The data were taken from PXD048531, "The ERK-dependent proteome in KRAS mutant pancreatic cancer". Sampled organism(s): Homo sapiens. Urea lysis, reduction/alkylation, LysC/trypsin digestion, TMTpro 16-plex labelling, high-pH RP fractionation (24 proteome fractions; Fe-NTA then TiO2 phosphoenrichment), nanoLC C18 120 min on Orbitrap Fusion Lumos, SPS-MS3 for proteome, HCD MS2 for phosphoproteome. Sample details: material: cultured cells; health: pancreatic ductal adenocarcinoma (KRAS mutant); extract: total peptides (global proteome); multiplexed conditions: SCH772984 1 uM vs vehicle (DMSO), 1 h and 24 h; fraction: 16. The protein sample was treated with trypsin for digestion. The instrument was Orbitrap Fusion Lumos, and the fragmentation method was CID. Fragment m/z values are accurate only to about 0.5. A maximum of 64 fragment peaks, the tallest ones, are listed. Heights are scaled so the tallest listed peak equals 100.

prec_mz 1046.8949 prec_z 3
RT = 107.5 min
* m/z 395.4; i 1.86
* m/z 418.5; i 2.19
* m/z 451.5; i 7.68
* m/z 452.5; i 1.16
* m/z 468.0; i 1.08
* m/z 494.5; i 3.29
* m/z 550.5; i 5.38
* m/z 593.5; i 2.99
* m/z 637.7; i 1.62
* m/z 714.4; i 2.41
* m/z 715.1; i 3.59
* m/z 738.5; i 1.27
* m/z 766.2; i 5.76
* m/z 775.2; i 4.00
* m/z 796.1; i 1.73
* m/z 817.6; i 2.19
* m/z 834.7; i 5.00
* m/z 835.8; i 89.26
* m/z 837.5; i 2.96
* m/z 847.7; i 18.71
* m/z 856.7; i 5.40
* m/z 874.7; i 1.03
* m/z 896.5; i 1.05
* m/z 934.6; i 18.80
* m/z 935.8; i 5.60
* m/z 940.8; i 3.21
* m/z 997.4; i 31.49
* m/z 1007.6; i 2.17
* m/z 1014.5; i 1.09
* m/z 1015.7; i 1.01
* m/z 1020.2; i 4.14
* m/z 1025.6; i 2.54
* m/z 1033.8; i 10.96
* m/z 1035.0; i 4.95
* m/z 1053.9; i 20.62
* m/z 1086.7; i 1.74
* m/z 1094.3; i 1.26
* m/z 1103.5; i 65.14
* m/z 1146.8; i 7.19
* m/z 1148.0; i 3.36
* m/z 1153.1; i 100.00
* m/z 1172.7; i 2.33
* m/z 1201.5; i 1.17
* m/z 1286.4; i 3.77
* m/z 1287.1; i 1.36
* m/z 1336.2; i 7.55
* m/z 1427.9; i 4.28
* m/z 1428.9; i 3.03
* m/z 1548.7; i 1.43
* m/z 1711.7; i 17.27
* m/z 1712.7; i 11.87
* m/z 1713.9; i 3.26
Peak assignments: 451.5 y1 | 550.5 y2 | 738.5 y4 | 835.8 y5 | 934.6 y6 | 1033.8 y7 | 1146.8 y8 | 1427.9 y11 | 714.4 y11^2+ | 1025.6 b6 | 1172.7 b7 | 1548.7 b10 | 1711.7 b11 | 856.7 b11^2+ | 940.8 b13^2+ | 997.4 b14^2+ | 1053.9 b15^2+ | 1103.5 b16^2+ | 1153.1 b17^2+ | 817.6 y5-H2O | 837.5 y13-H2O^2+ | 1007.6 b6-H2O | 847.7 b11-H2O^2+ | 1286.4 b20-H2O^2+ | 452.5 y1 isotope | 935.8 y6 isotope | 1428.9 y11 isotope | 1712.7 b11 isotope
First choice: [TMTpro]-INSNYEFC[Carbamidomethyl]DTYPAIIVVPTSVK[TMTpro] (0.99)
PTMs: a TMTpro tag on the N-terminus, carbamidomethylation on C8 and a TMTpro tag on K22 | Theoretical neutral mass: 3137.6604 Da | Error: +0.8 ppm | Backbone bonds with an ion: 12 of 21 | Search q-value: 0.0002 | Taxon: Homo sapiens | Neutral mass: 3137.663 Da